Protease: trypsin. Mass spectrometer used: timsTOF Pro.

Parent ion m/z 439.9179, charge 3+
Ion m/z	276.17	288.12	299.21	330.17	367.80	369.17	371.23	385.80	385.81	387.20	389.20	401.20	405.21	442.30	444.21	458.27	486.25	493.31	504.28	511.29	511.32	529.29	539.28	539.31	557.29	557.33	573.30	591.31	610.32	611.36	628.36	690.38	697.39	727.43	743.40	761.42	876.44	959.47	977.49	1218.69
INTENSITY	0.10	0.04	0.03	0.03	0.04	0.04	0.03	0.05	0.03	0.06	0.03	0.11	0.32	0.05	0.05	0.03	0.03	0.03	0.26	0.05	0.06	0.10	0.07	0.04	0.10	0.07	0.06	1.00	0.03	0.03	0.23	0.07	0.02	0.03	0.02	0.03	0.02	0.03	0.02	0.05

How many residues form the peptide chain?
Residues: 12.

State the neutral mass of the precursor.
Take the m/z, subtract 1.00728, multiply what remains by 3, and you get 1316.732 Da.

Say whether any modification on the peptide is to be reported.
Nope.

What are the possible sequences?
VKLTDAVSVETR
Conf.: 99%

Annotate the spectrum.
y2: 276.17
int(TDA): 288.12
int(LTD): 330.17
y3-H2O: 387.20
int(LTDA): 401.20
y3: 405.21
b4: 442.30
y4: 504.28
b5-H2O: 539.31
b5: 557.33
y5-H2O: 573.30
y5: 591.31
b6: 628.36
y6: 690.38
b7: 727.43
y7-H2O: 743.40
y7: 761.42
y8: 876.44
y9-H2O: 959.47
y9: 977.49
y11: 1218.69

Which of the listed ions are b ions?
b4, b5, b6 and b7.

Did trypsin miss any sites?
missed=1; after K2.

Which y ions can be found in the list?
y2, y3, y4, y5, y6, y7, y8, y9 and y11.

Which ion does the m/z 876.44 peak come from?
At m/z 876.44: y8, corresponding to the last 8 residues (DAVSVETR), charge 1+.